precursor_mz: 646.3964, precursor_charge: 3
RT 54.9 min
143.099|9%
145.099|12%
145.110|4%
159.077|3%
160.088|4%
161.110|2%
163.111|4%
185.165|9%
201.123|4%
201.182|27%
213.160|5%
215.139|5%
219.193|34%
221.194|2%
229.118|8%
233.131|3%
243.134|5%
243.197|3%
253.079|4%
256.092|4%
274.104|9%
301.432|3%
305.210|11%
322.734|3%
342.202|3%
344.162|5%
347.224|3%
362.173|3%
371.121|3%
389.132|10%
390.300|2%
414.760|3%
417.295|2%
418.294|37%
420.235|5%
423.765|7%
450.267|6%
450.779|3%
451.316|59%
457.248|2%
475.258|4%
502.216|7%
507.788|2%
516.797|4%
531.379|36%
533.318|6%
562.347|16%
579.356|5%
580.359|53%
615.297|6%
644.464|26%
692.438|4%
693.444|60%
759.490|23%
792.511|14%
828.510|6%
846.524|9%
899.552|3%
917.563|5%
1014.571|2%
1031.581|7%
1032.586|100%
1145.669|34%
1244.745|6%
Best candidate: [iTRAQ8plex]-LLLDSADLVLEK[iTRAQ8plex]
Reliability: 60%
Not ruled out: [iTRAQ8plex]-LLLDSADIVLEK[iTRAQ8plex], 40%
The I/L forms fit the peaks equally well.
Identified fragments, taking the likeliest candidate:
  1032.586 b7
  693.444 y3
  451.316 y1
  580.359 y2
  418.294 b1
  531.379 b2
  1145.669 b8
  644.464 b3
  759.490 b4
  562.347 y2-H2O
  792.511 y4
  305.210 intact tag
  389.132 internal DSAD
  274.104 internal DSA
  185.165 internal LV-CO
  846.524 b5
  229.118 internal LD
  828.510 b5-H2O
  1244.745 b9
  243.134 internal LE
  917.563 b6
  213.160 internal LV
  215.139 internal LE-CO
  201.123 internal LD-CO
  256.092 internal DSA-H2O
  342.202 internal LLD
  159.077 internal SA
  899.552 b6-H2O
  347.224 y3^2
  390.300 a1
  1014.571 b7-H2O

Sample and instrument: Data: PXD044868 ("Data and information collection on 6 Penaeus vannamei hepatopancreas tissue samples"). Organism of origin: Penaeus vannamei. Experimental condition: material: hepatopancreas; treatment: white spot syndrome virus infection; time: 12 h post infection. The digestion used trypsin. The instrument in this experiment was Q Exactive HF.